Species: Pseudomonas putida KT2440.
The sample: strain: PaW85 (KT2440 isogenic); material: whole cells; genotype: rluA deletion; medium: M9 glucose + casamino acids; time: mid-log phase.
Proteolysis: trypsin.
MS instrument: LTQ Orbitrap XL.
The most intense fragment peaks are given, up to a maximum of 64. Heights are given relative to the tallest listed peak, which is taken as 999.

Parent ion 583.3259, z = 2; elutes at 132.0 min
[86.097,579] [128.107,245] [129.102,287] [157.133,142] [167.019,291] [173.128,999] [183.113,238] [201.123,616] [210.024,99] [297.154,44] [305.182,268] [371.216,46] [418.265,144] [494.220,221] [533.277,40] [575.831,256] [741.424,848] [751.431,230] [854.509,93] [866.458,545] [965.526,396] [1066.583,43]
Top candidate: VTVDGYIITGK
Match probability: 99%
Mods: none | Formula: C53H88N12O17 | Calculated monoisotopic mass: 1164.6390 Da | Precursor mass error: -1.5 ppm | Explained intensity: 65% | Bond coverage: 6 of 10 | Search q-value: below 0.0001 | Protein match: ATP-dependent zinc metalloprotease FtsH (ftsH, Q88DV1) | Precursor neutral mass: 1164.637 Da
Assigned peaks:
[86.097,579](L/I immonium) [128.107,245](n/a) [129.102,287](y1-H2O) [157.133,142](n/a) [167.019,291](n/a) [173.128,999](a2) [183.113,238](b2-H2O) [201.123,616](b2) [210.024,99](n/a) [297.154,44](n/a) [305.182,268](y3) [371.216,46](n/a) [418.265,144](y4) [494.220,221](n/a) [533.277,40](n/a) [575.831,256](n/a) [741.424,848](n/a) [751.431,230](y7) [854.509,93](n/a) [866.458,545](y8) [965.526,396](y9) [1066.583,43](y10)